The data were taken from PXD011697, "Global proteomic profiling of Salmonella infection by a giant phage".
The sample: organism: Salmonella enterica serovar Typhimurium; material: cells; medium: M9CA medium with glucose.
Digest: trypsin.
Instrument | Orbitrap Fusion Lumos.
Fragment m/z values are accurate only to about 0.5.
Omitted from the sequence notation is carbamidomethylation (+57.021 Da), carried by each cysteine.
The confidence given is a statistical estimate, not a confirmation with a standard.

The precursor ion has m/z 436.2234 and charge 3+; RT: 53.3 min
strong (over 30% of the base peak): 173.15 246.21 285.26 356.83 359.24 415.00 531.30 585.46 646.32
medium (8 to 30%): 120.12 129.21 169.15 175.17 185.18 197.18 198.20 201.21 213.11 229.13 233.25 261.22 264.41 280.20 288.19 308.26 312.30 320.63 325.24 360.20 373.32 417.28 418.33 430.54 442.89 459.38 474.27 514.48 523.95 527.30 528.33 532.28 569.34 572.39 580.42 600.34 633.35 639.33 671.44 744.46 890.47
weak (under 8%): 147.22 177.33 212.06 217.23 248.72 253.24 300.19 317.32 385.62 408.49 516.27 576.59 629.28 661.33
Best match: M(ox)LRPFN(deam)GDIAR (95%)
Modifications: oxidation on M1 and deamidation on N6 | Molecular formula: C56H91N17O17S | Theoretical neutral mass: 1305.6500 Da | Explained intensity: 31% | Precursor neutral mass: 1305.648 Da | Stretches of unproven order: P4-F5, N6-G7
Matched peaks: 531.30 [y5 or b9^2+], 359.24 [y3], 646.32 [y6], 246.21 [y2], 175.17 [y1], 523.95 [y9^2+], 580.42 [y10^2+], 474.27 [y4], 417.28 [b3], 120.12 [immonium F], 229.13 [y2-17], 261.22 [b2], 890.47 [y8], 430.54 [precursor-18^3+], 629.28 [y6-17], 661.33 [b5]